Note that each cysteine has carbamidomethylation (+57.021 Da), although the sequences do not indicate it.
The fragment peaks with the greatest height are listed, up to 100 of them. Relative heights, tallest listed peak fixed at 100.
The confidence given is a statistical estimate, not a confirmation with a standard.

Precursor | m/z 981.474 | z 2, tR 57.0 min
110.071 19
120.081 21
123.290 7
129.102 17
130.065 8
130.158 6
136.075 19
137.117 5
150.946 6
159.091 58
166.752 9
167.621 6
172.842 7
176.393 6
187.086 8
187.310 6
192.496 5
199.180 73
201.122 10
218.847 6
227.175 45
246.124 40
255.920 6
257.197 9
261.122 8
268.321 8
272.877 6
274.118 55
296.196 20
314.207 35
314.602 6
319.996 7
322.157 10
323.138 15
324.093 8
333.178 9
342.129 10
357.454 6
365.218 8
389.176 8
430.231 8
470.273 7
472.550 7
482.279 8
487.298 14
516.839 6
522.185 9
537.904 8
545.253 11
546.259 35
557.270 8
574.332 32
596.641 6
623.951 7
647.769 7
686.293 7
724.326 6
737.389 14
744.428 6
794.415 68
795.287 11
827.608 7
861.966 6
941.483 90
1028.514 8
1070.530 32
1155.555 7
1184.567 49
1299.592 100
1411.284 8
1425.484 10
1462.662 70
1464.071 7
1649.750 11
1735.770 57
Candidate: LISWYDNEFGYSNRVV - near certain, 99%
PTMs: none | Theoretical neutral mass: 1960.9319 Da | Protein: Glyceraldehyde-3-phosphate dehydrogenase (GAPDH, P04406) | Precursor neutral mass: 1960.933 Da | Residues the ladder does not order: N13-V16
Peak assignments:
- 120.081: F immonium
- 136.075: Y immonium
- 159.091: W immonium
- 199.180: a2
- 201.122: internal-IS
- 227.175: b2
- 246.124: internal-SW-28
- 274.118: internal-SW
- 296.196: b3-18
- 314.207: b3
- 470.273: y4-17
- 482.279: b4-18
- 487.298: y4
- 522.185: internal-YDNE
- 574.332: y5
- 737.389: y6
- 794.415: y7
- 941.483: y8
- 1070.530: y9
- 1184.567: y10
- 1299.592: y11
- 1462.662: y12
- 1735.770: y14

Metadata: This sample is of Homo sapiens origin. Sample conditions: clinical group: histologically normal; time: adult; material: liver; extract: SDS-PAGE gel protein fractionation; method: gel fractionation, LTQ Orbitrap Velos; fraction: 01. Spectra were acquired by HCD fragmentation.